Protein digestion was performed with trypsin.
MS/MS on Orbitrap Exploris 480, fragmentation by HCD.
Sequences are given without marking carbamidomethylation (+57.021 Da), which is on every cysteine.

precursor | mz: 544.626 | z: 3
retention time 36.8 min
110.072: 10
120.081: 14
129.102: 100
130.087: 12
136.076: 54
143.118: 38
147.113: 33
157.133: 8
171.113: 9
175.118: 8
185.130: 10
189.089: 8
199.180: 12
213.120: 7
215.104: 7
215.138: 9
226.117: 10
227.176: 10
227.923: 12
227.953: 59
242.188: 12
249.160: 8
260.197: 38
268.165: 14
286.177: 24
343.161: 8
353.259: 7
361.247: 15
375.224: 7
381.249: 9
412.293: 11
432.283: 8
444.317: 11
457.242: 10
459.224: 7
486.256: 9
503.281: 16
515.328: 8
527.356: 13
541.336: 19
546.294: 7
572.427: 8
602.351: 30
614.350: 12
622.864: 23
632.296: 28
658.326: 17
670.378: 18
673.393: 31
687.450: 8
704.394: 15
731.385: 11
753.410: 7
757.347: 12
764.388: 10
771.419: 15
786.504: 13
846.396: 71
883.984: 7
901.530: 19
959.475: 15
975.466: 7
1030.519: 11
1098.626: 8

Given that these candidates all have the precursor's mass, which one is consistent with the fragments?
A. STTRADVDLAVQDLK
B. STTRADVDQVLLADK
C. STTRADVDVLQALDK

A, namely STTRADVDLAVQDLK. Count of matched b and y ions: 11 for A, 4 for B and 5 for C.

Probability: 0.99
Annotated peaks:
129.102: y1-18
130.087: y1-17
147.113: y1
189.089: b2
242.188: y2-18
260.197: y2
343.161: int VQD
375.224: y3
486.256: y4-17
503.281: y4
602.351: y5
632.296: b6
673.393: y6
846.396: b8
959.475: b9
1030.519: b10